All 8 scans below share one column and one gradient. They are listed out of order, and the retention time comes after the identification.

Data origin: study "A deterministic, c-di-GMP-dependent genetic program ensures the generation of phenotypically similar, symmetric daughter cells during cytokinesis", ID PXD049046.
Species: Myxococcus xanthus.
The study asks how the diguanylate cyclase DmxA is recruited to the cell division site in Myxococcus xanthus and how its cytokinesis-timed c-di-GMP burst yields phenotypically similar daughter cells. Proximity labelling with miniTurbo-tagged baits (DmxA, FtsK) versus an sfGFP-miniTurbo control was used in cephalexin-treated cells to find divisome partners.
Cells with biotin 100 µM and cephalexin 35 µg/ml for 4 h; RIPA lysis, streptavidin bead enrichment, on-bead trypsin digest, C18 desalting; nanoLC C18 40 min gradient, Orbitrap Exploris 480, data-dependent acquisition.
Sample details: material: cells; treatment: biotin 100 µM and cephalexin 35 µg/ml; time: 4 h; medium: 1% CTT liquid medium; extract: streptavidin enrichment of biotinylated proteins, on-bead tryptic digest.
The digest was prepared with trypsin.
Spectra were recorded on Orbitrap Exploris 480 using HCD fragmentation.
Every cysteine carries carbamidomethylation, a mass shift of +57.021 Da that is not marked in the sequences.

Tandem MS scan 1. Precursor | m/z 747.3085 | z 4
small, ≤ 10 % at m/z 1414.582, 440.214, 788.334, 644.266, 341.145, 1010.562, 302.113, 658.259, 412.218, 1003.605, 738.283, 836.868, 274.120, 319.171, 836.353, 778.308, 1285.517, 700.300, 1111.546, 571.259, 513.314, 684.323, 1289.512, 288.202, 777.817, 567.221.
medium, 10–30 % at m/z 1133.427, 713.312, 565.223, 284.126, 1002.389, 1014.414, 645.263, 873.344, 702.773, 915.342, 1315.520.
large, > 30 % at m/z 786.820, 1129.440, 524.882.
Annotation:
319.17  y3+ +GSR
713.31  y6+ +PCH
873.34  y7+ +C
1002.39  y8+ +E
1133.43  y9+ +M
567.22  y9++
1289.51  y11+ +GV
645.26  y11++
702.77  y12++ +D
738.28  y13++ +A
786.82  y14++ +P
524.88  y14+++
836.35  y15++ +V
274.12  b2+ +IC
915.34  b8+
1014.41  b9+ +V
1129.44  b10+ +D
565.22  b10++
1315.52  b11+ +W
658.26  b11++
1414.58  b12+ +V
777.82  y14-H2O++
778.31  y14-NH3++
284.13  int. PAD
302.11  int. DW
341.15  int. PADG
440.21  int. PADGV
Putative IDs:
1. ICTHGDCAVDWVPADGVMECPCHGSR - 99%
RT: 23.5 min

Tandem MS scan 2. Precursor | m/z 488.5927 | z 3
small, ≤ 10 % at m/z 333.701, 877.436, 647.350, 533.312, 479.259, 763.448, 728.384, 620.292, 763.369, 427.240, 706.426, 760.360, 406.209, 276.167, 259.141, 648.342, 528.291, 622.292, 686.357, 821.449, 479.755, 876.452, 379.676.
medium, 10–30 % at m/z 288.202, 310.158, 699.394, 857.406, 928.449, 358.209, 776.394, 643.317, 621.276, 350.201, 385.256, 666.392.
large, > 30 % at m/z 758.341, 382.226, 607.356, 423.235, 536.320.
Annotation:
276.17  y2+ +TR
423.24  y3+ +F
536.32  y4+ +I
607.36  y5+ +A
706.43  y6+ +V
821.45  y7+ +D
427.24  b4+
528.29  b5+ +T
643.32  b6+ +D
758.34  b7+ +D
379.68  b7++
857.41  b8+ +V
928.45  b9+ +A
259.14  y2-NH3+
406.21  y3-NH3+
Putative IDs:
1. GRVNTDDVAIFTR - 99%
RT: 20.7 min

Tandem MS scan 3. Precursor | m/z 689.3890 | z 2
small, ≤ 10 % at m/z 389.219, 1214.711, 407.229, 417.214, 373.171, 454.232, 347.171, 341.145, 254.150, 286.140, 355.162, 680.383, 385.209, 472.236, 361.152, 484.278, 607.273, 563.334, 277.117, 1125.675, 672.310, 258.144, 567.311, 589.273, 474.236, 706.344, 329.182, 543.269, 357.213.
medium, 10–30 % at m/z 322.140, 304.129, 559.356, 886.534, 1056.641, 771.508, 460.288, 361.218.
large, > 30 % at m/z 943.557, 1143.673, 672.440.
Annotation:
361.22  y3+ +SVR
460.29  y4+ +V
559.36  y5+ +V
672.44  y6+ +I
771.51  y7+ +V
886.53  y8+ +D
943.56  y9+ +G
1056.64  y10+ +I
1143.67  y11+ +S
1214.71  y12+ +A
322.14  b3+ +YAS
607.27  b6+ +IGD
706.34  b7+ +V
563.33  y11-H2O++
304.13  b3-H2O+
417.21  b4-H2O+
474.24  b5-H2O+
680.38  p-H2O++
258.14  int. SIG
286.14  int. IGD
329.18  int. ASIG
373.17  int. SIGD
385.21  int. IGDV
Putative IDs:
1. YASIGDVIVVSVR - 99%
RT: 29.2 min

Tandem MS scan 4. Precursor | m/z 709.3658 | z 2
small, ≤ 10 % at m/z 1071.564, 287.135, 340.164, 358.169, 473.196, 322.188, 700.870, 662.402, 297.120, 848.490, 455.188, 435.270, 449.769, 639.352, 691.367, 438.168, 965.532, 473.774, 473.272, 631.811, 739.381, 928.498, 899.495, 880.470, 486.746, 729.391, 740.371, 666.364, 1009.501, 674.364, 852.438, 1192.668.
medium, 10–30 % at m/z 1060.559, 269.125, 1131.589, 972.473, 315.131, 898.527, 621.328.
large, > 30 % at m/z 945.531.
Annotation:
322.19  y2+ +FR
435.27  y3+ +L
662.40  y5+ +NL
848.49  y6+ +W
945.53  y7+ +P
473.27  y7++
1060.56  y8+ +D
1131.59  y9+ +A
287.14  b3+ +GTQ
358.17  b4+ +A
473.20  b5+ +D
928.50  y7-NH3+
621.33  y10-H2O++
269.13  b3-H2O+
340.16  b4-H2O+
455.19  b5-H2O+
315.13  int. QAD
473.77  y7++ iso1
Putative IDs:
1. GTQADPWNLLFR - 99%
RT: 35.8 min

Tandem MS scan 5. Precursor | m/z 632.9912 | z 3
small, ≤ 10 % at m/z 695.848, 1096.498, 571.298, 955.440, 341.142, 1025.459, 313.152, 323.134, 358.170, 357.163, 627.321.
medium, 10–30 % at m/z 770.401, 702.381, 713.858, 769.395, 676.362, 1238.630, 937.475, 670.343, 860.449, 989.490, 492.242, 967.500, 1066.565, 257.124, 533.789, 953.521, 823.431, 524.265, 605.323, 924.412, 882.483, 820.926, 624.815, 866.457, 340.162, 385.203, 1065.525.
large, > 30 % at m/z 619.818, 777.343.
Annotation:
769.40  y7+
385.20  y7++
882.48  y8+ +I
953.52  y9+ +A
571.30  y11++ +GM
1238.63  y12+ +P
619.82  y12++
670.34  y13++ +T
713.86  y14++ +S
770.40  y15++ +L
820.93  y16++ +T
257.12  b3+ +ANA
358.17  b4+ +T
340.16  b4-H2O+
341.14  b4-NH3+
627.32  p-NH3+++
Putative IDs:
1. ANATLSTPGMAIHEVGTAR - 99%
Probably mixed in: SLQNFAISTER (2+), giving y4+ 492.24, y5+ 605.32, y6+ 676.36, y7+ 823.43, y8+ 937.48, y9+ 1065.53
RT: 20.3 min

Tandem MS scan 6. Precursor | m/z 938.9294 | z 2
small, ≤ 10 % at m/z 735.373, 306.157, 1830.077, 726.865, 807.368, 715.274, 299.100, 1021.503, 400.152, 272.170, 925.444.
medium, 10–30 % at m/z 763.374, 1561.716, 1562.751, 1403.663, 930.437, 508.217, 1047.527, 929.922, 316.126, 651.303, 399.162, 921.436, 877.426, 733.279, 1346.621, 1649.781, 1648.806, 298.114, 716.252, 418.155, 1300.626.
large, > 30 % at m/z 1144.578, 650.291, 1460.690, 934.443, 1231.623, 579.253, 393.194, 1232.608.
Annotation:
306.16  y2+ +MR
393.19  y3+ +S
508.22  y4+ +D
579.25  y5+ +A
650.29  y6+ +A
763.37  y7+ +I
877.43  y8+ +N
934.44  y9+ +G
1047.53  y10+ +L
1144.58  y11+ +P
1231.62  y12+ +S
1346.62  y13+ +D
1403.66  y14+ +G
1460.69  y15+ +G
1561.72  y16+ +T
316.13  b3+ +NNS
733.28  b8+
298.11  b3-H2O+
299.10  b3-NH3+
399.16  b4-H2O+
400.15  b4-NH3+
715.27  b8-H2O+
716.25  b8-NH3+
929.92  p-H2O++
Putative IDs:
1. NNSTGGDSPLGNIAADSMR - 99%
RT: 22.8 min

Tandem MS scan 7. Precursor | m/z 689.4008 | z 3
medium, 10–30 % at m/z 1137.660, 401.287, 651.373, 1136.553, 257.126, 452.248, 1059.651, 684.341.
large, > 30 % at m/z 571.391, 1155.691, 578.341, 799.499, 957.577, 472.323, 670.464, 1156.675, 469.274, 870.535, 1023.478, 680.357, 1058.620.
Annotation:
401.29  y3+ +LLR
472.32  y4+ +A
571.39  y5+ +V
670.46  y6+ +V
799.50  y7+ +E
870.54  y8+ +A
957.58  y9+ +S
1058.62  y10+ +T
1155.69  y11+ +P
578.34  y11++
469.27  b5+
1137.66  y11-H2O+
452.25  b5-NH3+
651.37  b7-H2O+
257.13  int. NAA
Putative IDs:
1. VLNAALSLEPTSAEVVALLR - 99%
RT: 39.7 min

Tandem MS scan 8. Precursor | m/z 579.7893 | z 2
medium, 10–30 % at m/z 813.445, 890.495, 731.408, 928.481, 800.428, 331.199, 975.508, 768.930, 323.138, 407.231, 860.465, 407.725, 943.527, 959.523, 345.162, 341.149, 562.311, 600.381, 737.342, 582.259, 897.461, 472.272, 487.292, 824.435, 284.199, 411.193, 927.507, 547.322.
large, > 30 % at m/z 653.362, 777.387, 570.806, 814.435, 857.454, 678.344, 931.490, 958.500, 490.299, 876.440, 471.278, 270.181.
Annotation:
490.30  y4+
653.36  y5+ +Y
800.43  y6+ +F
857.45  y7+ +G
958.50  y8+ +T
341.15  b4-H2O+
Putative IDs:
1. EATGFYTTIR - 90%
Probably mixed in: ALVVDDSLTAR (2+), giving b3+ 284.20, y5+ 547.32, y8+ 876.44, y9+ 975.51
RT: 19.0 min